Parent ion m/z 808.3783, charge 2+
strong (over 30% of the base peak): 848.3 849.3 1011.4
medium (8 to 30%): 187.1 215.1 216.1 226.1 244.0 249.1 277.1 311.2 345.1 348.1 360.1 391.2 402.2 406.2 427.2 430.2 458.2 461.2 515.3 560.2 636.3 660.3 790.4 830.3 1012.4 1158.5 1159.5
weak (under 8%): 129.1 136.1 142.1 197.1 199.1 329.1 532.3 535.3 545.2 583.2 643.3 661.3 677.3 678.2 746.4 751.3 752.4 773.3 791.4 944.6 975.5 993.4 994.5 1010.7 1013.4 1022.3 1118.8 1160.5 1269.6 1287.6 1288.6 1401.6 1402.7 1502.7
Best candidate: ITNEFYPDTEGTTK (confidence 0.99)
Formula: C71H106N16O27
Calculated monoisotopic mass: 1614.7413 Da
Precursor mass error: +0.4 ppm
Explained intensity: 56%
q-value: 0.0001
Species: Xenopus laevis
Neutral mass: 1614.742 Da
Order not shown by the fragments: P7-D8, G11-K14
Marked peaks: 129.1 (y1-H2O) | 136.1 (imm(Y)) | 187.1 (a2) | 197.1 (b2-H2O) | 215.1 (b2) | 311.2 (b3-H2O) | 329.1 (b3) | 406.2 (y4) | 430.2 (a4) | 458.2 (b4) | 535.3 (y5) | 636.3 (y6) | 830.3 (y8-H2O) | 848.3 (y8) | 849.3 (y8 13C) | 993.4 (y9-H2O) | 1011.4 (y9) | 1012.4 (y9 13C) | 1158.5 (y10) | 1159.5 (y10 13C) | 1269.6 (y11-H2O) | 1287.6 (y11) | 1401.6 (y12) | 1402.7 (y12 13C) | 1502.7 (y13)

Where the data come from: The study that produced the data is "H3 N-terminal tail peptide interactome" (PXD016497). Sample source (organism): Xenopus laevis. Sample details: material: egg extract; extract: biotinylated H3.3 N-terminal tail peptide pull-down, streptavidin beads. The proteins were cleaved with trypsin. Spectra were recorded on Orbitrap Fusion using HCD fragmentation. Fragment masses are of low resolution, good to about 0.5 m/z.